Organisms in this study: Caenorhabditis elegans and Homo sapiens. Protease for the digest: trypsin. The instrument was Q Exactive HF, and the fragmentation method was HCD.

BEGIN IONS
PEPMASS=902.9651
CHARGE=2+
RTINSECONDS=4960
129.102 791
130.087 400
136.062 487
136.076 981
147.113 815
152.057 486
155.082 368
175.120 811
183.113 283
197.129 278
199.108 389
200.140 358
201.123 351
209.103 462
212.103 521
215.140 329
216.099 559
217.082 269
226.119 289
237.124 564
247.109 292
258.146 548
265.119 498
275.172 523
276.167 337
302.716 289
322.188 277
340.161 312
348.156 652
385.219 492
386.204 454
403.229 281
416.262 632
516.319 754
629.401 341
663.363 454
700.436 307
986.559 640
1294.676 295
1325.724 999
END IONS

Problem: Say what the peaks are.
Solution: 147.113: y1 +K, 275.172: y2 +Q, 403.229: y3 +Q, 516.319: y4 +L, 629.401: y5 +L, 700.436: y6 +A, 986.559: y9 +SAQ, 1325.724: y12 +PNQ, 663.363: y12++, 265.119: b2 +YT, 129.102: y1-H2O, 130.087: y1-NH3, 258.146: y2-NH3, 385.219: y3-H2O, 386.204: y3-NH3, 247.109: b2-H2O, 348.156: b3-H2O, 237.124: a2, 212.103: internal NP, 216.099: internal TN, 340.161: internal PNQ, 136.076: Imm-Y

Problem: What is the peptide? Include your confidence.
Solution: YTTNPNQSAQALLQQK (99%)

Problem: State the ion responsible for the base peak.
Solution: The peak at m/z 1325.724 belongs to y12, i.e. the last 12 residues (PNQSAQALLQQK), charge 1+.

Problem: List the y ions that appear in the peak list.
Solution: y1, y2, y3, y4, y5, y6, y9 and y12.

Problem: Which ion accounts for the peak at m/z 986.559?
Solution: At m/z 986.559 the ion is y9, which denotes the last 9 residues (SAQALLQQK), charge 1+.

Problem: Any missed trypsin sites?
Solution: No.